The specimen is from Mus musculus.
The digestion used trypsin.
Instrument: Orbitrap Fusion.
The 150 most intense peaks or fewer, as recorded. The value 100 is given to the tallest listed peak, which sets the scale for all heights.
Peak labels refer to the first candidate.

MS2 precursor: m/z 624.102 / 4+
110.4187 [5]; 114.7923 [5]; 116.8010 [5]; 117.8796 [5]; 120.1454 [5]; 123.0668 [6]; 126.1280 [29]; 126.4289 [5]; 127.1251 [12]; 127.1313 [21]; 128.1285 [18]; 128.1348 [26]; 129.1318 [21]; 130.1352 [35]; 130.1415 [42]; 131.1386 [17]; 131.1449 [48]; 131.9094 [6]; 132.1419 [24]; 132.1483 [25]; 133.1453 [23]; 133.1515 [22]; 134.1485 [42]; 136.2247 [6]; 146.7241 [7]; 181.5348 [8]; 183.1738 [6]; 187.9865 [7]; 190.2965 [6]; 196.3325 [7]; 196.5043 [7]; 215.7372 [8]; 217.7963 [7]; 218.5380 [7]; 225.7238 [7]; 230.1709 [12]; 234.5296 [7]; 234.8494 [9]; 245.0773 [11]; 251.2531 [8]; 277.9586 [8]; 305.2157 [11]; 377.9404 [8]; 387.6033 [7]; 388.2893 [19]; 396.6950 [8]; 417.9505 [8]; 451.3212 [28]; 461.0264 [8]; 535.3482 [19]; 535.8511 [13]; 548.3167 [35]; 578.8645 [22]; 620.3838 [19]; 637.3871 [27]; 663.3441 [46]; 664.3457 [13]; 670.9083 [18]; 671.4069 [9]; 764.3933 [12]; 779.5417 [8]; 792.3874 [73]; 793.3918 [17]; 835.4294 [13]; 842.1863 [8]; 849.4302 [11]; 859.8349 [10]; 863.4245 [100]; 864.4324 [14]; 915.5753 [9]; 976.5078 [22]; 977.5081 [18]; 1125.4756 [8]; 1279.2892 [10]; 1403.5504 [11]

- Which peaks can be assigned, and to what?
  * 863.4245 = b5+
* 792.3874 = b4+
* 131.1449 = reporter ion
* 663.3441 = b3+
* 130.1415 = reporter ion
* 134.1485 = reporter ion
* 130.1352 = reporter ion
* 548.3167 = b2+
* 126.1280 = reporter ion
* 451.3212 = y1+
* 637.3871 = y3+
* 128.1348 = reporter ion
* 132.1483 = reporter ion
* 132.1419 = reporter ion
* 133.1453 = reporter ion
* 578.8645 = y5++
* 976.5078 = b6+
* 133.1515 = reporter ion
* 129.1318 = reporter ion
* 127.1313 = reporter ion
* 535.3482 = y4++
* 128.1285 = reporter ion
* 977.5081 = b6+ 13C
* 131.1386 = reporter ion
* 793.3918 = b4+ 13C
* 864.4324 = b5+ 13C
* 835.4294 = a5+
* 664.3457 = b3+ 13C
* 535.8511 = y4++ 13C
* 764.3933 = a4+
* 127.1251 = reporter ion
* 305.2157 = intact tag
* 245.0773 = int DE

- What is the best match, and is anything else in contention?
  (tmtpro)-GWDEALLTM(ox)SK(tmtpro)GEK(tmtpro)
Confidence in the match: 99%

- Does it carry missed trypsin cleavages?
  1 missed, following K11.

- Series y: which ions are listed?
  y1, y3, y4 and y5.

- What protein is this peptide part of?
  Peptidyl-prolyl cis-trans isomerase FKBP3 (Fkbp3, Q62446), residues 174 to 187.